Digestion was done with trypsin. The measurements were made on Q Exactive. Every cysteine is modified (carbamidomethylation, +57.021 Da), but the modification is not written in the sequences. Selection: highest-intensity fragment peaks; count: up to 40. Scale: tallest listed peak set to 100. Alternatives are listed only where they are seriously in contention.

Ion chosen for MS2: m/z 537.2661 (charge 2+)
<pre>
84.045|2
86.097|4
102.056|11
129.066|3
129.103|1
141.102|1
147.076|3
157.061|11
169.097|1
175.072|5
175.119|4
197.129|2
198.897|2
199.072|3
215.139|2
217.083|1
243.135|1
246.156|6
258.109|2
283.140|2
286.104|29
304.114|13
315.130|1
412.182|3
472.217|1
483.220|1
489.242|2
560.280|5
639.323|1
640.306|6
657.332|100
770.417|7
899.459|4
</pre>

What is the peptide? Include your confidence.
1) SSEIPANEAR (prob. 99%)

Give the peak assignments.
imm(E-H2O) at 84.05, imm(L/I) at 86.10, imm(E) at 102.06, internal PA-CO at 141.10, a2 at 147.08, b2-H2O at 157.06, internal PA at 169.10, b2 at 175.07, y1 at 175.12, internal SE-H2O at 199.07, internal EI-CO at 215.14, internal SE at 217.08, internal EI at 243.14, y2 at 246.16, internal PAN at 283.14, b3-H2O at 286.10, b3 at 304.11, internal ANE at 315.13, internal PANE at 412.18, y4-NH3 at 472.22, internal PANEA at 483.22, y4 at 489.24, y5 at 560.28, y6-H2O at 639.32, y6-NH3 at 640.31, y6 at 657.33, y7 at 770.42, y8 at 899.46

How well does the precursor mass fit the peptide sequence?
The calculated value is m/z 537.2647, and the resulting error is +2.6 ppm.